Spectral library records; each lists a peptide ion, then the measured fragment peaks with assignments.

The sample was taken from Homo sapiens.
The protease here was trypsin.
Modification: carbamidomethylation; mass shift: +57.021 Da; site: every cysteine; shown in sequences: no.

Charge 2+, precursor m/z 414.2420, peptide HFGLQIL
928.55   0.03
756.48   0.08
755.47   0.10
698.39   0.10
696.39   0.14 <b6>
679.36   0.11 <b6-17>
669.39   0.09
668.39   0.08 <a6>
651.36   0.10
631.34   0.04
627.38   0.29
608.34   0.04
584.28   0.09
583.30   0.93 <b5>
583.28   0.04
568.35   0.04
565.28   0.12 <b5-18>
565.27   0.05
555.30   0.17 <a5>
548.26   0.09
541.31   0.05
538.28   0.17
530.34   0.06
513.32   0.04
472.27   0.61
472.25   0.03
456.25   0.09
455.28   0.04
455.24   1.00 <b4>
455.14   0.04
452.21   0.04
447.24   0.06
446.24   0.07 <int. FGLQ>
438.23   0.04
427.24   0.22
419.24   0.10
418.75   0.04
418.26   0.04
410.23   0.05
406.30   0.04
402.21   0.07
401.30   0.03
381.06   0.03
369.25   0.04
353.23   0.04
351.16   0.04
342.15   0.52 <b3>
340.80   0.04
340.18   0.04 <b6-17^2>
331.20   0.05
325.14   0.04
324.15   0.23 <b3-18>
300.07   0.04
299.17   0.07 <int. GLQ>
285.14   0.35 <b2>
257.14   0.23 <a2>
237.08   0.04
235.11   0.04
211.56   0.04
206.10   0.04
205.79   0.05
201.17   0.04
192.56   0.03
100.31   0.05
Confidence in the match: very likely